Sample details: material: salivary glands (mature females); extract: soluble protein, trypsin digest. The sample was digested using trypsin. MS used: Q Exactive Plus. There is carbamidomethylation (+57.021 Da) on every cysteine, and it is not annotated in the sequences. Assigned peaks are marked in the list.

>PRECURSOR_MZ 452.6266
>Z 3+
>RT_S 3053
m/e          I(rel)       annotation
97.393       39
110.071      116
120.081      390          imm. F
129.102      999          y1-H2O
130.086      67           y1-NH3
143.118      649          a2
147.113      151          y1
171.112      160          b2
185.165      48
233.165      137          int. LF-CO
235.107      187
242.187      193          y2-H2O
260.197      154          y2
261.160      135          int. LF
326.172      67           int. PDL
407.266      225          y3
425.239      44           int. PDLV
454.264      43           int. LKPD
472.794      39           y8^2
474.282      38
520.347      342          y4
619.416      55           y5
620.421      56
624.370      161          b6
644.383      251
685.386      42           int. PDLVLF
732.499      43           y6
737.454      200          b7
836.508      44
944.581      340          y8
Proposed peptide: GLLKPDLVLFLK
Reliability: 99%
Modified residues: none | Elemental formula: C67H114N14O15 | Calculated mass: 1354.8588 Da | Matched intensity: 86% | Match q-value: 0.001 | Neutral mass: 1354.858 Da